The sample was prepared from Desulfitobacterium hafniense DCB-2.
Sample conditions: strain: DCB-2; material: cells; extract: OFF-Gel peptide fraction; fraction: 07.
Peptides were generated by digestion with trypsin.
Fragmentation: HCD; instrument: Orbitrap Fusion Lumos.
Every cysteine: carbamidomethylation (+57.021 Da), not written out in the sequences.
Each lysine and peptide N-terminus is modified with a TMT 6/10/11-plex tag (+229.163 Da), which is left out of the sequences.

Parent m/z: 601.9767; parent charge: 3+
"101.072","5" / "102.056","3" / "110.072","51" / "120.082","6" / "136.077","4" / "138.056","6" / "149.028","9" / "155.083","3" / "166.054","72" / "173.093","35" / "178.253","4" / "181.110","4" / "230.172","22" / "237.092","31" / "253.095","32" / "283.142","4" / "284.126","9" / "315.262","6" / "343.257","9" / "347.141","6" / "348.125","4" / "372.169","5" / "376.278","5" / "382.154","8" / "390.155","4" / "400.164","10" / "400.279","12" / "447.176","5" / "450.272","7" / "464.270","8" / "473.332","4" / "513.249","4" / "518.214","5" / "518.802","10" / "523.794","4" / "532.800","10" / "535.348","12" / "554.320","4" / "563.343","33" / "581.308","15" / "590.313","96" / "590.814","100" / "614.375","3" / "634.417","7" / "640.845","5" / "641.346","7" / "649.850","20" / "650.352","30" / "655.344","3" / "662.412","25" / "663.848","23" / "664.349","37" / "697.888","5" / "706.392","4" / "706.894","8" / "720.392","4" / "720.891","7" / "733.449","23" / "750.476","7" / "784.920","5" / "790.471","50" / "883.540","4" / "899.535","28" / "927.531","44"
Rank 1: IGYVAGHHDFIQAM[+15.9949]
Conf.: 0.99
PTMs: oxidation on M14
Chemical formula: C79[13C]4H123N20[15N]O22S
Precursor error: +5.9 ppm
Protein: Aminotransferase (Dhaf_2403, B8FTJ7)
Termini: one end was not made by the enzyme
Order not fixed by the main ion series: none
Peak labels:
ion	m/z
b9^2 isotope	590.814
b9^2	590.313
y1	166.054
Imm-H	110.072
b6	790.471
b7	927.531
y2-CH4SO	173.093
b3	563.343
int(HD)	253.095
y2	237.092
a7	899.535
b4	662.412
b5	733.449
b10^2	663.848
intact tag	230.172
b9-H2O^2	581.308
b2	400.279
a3	535.348
int(HDF)	400.164
b8^2	532.800
b1	343.257
b7^2	464.270
a4	634.417
a1	315.262
y3-H2O	347.141
Imm-F	120.082
Imm-Q	101.072
int(GHHD)	447.176
int(HHD)	390.155
y3-NH3	348.125
b8-H2O^2	523.794
b11^2	720.392
Imm-Y	136.077
int(HDFI)	513.249
y1-CH4SO	102.056